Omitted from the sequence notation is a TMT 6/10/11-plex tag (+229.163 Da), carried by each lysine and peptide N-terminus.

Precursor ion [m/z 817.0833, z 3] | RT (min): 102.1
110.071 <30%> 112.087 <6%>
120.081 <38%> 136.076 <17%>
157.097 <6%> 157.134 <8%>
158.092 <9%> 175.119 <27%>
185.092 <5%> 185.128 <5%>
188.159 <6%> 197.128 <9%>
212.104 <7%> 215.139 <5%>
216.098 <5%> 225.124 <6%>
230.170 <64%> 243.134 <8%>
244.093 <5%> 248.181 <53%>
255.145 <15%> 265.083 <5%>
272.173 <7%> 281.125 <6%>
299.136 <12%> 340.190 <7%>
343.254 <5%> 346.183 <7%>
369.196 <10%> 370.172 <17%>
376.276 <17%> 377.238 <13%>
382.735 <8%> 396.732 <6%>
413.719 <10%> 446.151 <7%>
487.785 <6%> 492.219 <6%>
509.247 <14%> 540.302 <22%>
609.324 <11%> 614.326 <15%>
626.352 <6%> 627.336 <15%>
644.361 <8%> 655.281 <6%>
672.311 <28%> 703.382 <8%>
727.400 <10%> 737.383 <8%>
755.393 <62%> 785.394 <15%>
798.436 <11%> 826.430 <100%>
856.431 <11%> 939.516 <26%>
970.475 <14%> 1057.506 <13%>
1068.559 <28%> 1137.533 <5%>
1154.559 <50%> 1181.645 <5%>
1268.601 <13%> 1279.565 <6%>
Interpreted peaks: y1 +R (175.119), y3 +GN (346.183), y4 +Y (509.247), y5 +Y (672.311), y6 +I (785.394), y7 +A (856.431), y8 +N (970.475), y9 +S (1057.506), y10 +P (1154.559), y11 +N (1268.601), b1 +F (377.238), b2 +Y (540.302), b3 +S (627.336), b4 +Q (755.393), b5 +A (826.430), b6 +I (939.516), b7 +E (1068.559), b8 +L (1181.645), y1-NH3 (158.092), y4-NH3 (492.219), y5-NH3 (655.281), y10-NH3 (1137.533), b3-H2O (609.324), b4-H2O (737.383), a4 (727.400), a5 (798.436), int(PS-CO) (157.097), int(AI-CO) (157.134), int(PS) (185.092), int(AI) (185.128), int(NP) (212.104), int(IE-CO) (215.139), int(SQ) (216.098), int(IE-H2O) (225.124), int(IE) (243.134), int(NPS-H2O) (281.125), int(NPS) (299.136), int(PSNA) (370.172), immonium R-NH3 (112.087), immonium F (120.081), immonium Y (136.076), tag ion (230.170)
Likeliest peptide: FYSQAIELNPSNAIYYGNR (99%)
Mods: only the fixed ones; Bonds covered: 17 of 18; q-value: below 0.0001; Neutral mass: 2448.228 Da

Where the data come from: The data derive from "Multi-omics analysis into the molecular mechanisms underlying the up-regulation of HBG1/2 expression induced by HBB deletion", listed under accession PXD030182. Species: Homo sapiens. Conditions of this sample: strain: HUDEP2; material: cells; mixed conditions: wild type and HBB knockout. Cleaved with trypsin. Fragmentation by HCD; spectra measured on LTQ Orbitrap.